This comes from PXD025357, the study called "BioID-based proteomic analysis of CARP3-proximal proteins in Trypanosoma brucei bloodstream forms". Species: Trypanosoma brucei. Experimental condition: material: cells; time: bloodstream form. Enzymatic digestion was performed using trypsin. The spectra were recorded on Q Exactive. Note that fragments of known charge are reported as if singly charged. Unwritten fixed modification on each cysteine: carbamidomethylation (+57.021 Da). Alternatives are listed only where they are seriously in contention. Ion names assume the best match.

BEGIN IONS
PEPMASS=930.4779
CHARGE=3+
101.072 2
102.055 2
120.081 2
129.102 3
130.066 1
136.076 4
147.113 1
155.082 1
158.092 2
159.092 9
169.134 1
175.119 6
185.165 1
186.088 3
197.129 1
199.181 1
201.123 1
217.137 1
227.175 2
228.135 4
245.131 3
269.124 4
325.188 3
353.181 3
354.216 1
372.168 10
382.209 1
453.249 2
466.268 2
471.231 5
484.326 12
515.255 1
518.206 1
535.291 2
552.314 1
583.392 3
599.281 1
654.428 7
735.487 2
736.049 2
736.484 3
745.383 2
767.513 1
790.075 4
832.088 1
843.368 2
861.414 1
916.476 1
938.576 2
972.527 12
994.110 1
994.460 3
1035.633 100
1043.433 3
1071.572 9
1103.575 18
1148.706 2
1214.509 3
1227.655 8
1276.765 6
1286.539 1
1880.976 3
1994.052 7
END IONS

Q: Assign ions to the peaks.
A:
ion	m/z
imm. E	102.055
PG internal	155.082
a2	158.092
imm. W	159.092
VP-CO internal	169.134
y1	175.119
b2	186.088
VP internal	197.129
NL internal	228.135
PGN internal	269.124
b3	372.168
IPGN internal	382.209
b4	471.231
y4	484.326
PGNLAV internal	552.314
y5	583.392
y6	654.428
y7	767.513
b8	843.368
y9	938.576
y10	1035.633
b10	1043.433
y11	1148.706
b13	1214.509
y13	1276.765

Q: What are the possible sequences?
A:
#1 NAWVDEGAEAGGGAEVGAIPGNLAVPVIR 99%

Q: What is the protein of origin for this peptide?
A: Uncharacterized protein (Tb07.5F10.460, Q57UP2), residues 97 to 125.

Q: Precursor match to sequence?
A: Theoretical m/z 930.4787; mass error -0.9 ppm.

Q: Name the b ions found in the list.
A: b2, b3, b4, b8, b10 and b13.

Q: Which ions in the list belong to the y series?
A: y1, y4, y5, y6, y7, y9, y10, y11 and y13.